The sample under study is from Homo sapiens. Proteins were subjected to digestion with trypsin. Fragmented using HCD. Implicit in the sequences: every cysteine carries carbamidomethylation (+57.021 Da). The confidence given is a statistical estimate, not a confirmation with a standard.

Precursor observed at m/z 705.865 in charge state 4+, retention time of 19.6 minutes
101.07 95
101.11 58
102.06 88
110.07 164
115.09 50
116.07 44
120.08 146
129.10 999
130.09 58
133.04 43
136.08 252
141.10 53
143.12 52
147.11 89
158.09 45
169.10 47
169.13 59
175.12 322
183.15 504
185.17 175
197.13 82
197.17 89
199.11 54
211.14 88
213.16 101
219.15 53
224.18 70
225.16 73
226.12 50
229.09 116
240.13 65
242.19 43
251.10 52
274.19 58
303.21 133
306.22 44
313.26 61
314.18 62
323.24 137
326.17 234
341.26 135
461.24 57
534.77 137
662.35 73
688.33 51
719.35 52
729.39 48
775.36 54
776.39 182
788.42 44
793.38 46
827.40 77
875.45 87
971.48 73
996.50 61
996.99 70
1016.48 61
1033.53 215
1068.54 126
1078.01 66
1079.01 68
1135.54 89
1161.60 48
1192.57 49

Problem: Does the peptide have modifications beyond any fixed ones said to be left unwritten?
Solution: No modification to report.

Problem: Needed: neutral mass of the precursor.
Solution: The neutral mass is 2819.431 Da, from (m/z − 1.00728) × 4.

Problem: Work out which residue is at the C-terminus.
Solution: Arginine, written R.

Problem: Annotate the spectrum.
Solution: 101.11 (a1), 102.06 (imm E), 136.08 (imm Y), 158.09 (y1-NH3), 175.12 (y1), 211.14 (b4-NH3 2+), 224.18 (b2-H2O), 225.16 (b2-NH3), 242.19 (b2), 303.21 (y2), 313.26 (a3), 314.18 (internal KNA), 323.24 (b3-H2O), 326.17 (y8 3+), 341.26 (b3), 662.35 (y5), 776.39 (y6), 788.42 (y14 2+), 827.40 (y22 3+), 875.45 (y7), 996.50 (y18 2+), 1033.53 (y9), 1078.01 (y19 2+), 1135.54 (y20 2+), 1161.60 (y10)

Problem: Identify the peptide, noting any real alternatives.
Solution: KLVPLDYGEDDKNATKGTVNTEEKR
P(correct): 99%

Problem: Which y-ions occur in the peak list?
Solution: y1, y2, y5, y6, y7, y8, y9, y10, y14, y18, y19, y20 and y22.

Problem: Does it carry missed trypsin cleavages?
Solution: Missed cleavage count: 4; located after K1, K12, K16 and K24.

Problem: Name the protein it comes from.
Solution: RNA-binding protein 25 (RBM25, P49756), residues 711 to 735.